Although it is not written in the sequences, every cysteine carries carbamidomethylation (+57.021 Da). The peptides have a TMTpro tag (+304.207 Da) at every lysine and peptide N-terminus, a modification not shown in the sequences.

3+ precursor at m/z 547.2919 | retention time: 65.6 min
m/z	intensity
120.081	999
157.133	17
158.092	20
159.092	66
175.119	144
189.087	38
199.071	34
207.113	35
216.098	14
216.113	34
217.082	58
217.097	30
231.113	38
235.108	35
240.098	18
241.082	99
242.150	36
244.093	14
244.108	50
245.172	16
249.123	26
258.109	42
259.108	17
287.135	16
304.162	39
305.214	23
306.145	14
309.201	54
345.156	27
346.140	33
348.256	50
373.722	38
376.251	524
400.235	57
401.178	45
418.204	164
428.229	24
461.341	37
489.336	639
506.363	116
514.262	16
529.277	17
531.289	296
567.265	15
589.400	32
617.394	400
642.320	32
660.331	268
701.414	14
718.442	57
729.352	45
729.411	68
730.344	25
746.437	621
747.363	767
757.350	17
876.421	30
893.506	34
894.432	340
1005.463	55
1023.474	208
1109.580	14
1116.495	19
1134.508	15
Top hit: ALQEFSELNER
Match probability: 99%
PTMs: only the fixed ones
Mass error: +0.0 ppm
Intensity explained: 89%
Source protein: Serine/threonine-protein kinase MRCK beta (Cdc42bpb, Q7TT50)
Position in protein: 573-583
Stretches of unproven order: none
Assigned peaks:
y1 175.119
y2 304.162
y3 418.204
y4 531.289
y5 660.331
y6 747.363
y7 894.432
y8 1023.474
b1 376.251
b2 489.336
b3 617.394
b4 746.437
b5 893.506
b7 1109.580
y1-NH3 158.092
y2-NH3 287.135
y3-NH3 401.178
y4-NH3 514.262
y5-H2O 642.320
y6-H2O 729.352
y7-H2O 876.421
y8-H2O 1005.463
y9-NH3 1134.508
y9-H2O++ 567.265
b4-NH3 729.411
a1 348.256
a2 461.341
a3 589.400
a4 718.442
SE-CO internal 189.087
SE-H2O internal 199.071
FS-CO internal 207.113
NE-CO internal 216.098
SE internal 217.082
FS-H2O internal 217.097
FS internal 235.108
QE-H2O internal 240.098
LQ internal 242.150
NE internal 244.093
QE internal 258.109
imm(F) 120.081
cleaved tag 305.214

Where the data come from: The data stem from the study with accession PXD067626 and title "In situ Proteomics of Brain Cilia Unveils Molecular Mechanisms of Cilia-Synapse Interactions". The biological material was derived from Mus musculus. Experimental condition: extract: streptavidin-enriched biotinylated proteins; fraction: fraction 3. Enzyme: trypsin. Fragmentation was carried out by HCD.